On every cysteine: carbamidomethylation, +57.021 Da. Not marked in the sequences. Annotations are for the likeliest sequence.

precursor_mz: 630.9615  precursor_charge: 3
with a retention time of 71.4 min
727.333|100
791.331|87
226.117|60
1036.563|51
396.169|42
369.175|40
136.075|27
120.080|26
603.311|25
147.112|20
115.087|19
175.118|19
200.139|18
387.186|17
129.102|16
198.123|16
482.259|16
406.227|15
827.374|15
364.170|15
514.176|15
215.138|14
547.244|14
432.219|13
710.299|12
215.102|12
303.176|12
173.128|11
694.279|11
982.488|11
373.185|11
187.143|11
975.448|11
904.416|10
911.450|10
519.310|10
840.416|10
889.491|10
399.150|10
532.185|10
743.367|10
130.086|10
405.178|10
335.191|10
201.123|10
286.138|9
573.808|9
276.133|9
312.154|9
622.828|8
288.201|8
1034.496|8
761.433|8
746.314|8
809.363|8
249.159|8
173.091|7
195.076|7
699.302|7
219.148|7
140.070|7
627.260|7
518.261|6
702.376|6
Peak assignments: 175.12 -> y1; 303.18 -> y2; 364.17 -> y6-CH4SO^2; 396.17 -> y6^2; 399.15 -> b4-H2O; 432.22 -> y3; 514.18 -> b5-H2O; 532.19 -> b5; 547.24 -> y4; 627.26 -> b6-H2O; 694.28 -> y5; 727.33 -> y6-CH4SO; 746.31 -> b7; 791.33 -> y6; 827.37 -> b8-H2O; 840.42 -> y7-CH4SO; 904.42 -> y7; 911.45 -> y8-CH4SO; 975.45 -> y8; 982.49 -> y9-CH4SO
Potential peptides:
1) ETDADITVAALPM[Oxidation]DEQR, 0.99
Calculated mass: 1889.8677 Da; Mass error: -2.6 ppm; Bonds covered: 10 of 16; Neutral mass: 1889.863 Da

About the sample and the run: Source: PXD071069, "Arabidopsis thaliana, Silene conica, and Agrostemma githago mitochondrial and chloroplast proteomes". Percoll-gradient chloroplasts from rosette leaves; lysis with PreOmics iST buffer, S-trap trypsin digestion; nanoLC (EASY-nLC 1200, Aurora 25 cm C18, 160 min gradient) on Q Exactive HF, positive ESI, data-dependent top-12 MS/MS; label-free quantification. Conditions of this sample: organism: Arabidopsis thaliana; strain: Col-0; material: purified chloroplasts from rosette leaves; time: about 9 weeks after sowing; medium: potting mix, short day (10 h light); extract: PreOmics iST lysis, S-trap tryptic digest. Peptides were produced with trypsin as the protease. Fragmentation was carried out by HCD, with Q Exactive HF as the instrument.